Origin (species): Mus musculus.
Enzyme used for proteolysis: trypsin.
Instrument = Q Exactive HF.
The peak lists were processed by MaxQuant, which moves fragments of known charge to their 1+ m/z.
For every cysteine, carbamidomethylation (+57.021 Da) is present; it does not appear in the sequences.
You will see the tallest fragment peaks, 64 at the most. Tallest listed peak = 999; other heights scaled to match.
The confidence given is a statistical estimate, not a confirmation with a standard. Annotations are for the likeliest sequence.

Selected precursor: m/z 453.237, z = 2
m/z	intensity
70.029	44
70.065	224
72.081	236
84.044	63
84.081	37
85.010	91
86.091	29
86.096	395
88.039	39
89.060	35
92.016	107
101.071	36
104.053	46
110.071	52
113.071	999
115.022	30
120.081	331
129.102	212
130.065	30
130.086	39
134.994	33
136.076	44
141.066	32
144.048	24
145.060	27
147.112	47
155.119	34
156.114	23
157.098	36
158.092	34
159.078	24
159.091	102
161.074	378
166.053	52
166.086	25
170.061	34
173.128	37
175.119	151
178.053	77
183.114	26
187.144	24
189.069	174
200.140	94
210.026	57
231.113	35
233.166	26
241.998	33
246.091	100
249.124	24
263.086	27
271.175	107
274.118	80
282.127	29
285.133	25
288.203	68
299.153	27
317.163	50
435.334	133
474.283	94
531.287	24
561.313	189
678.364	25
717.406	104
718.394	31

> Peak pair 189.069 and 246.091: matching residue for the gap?
A difference of 57.022 is observed; it matches glycine (G), residue mass 57.021.

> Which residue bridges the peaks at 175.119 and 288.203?
Between the peaks lies a gap of 113.084, matching leucine or isoleucine (L/I), for which the residue mass is 113.084.

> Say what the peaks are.
86.10 (imm(L/I)), 161.07 (a2), 72.08 (imm(V)), 561.31 (y4), 189.07 (b2), 175.12 (y1), 271.18 (y2-NH3), 717.41 (y6), 159.09 (imm(W)), 246.09 (b3), 474.28 (y3), 288.20 (y2), 104.05 (imm(M)), 158.09 (y1-NH3)

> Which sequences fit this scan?
GMGVSWIR (99%)

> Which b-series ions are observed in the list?
b2 and b3.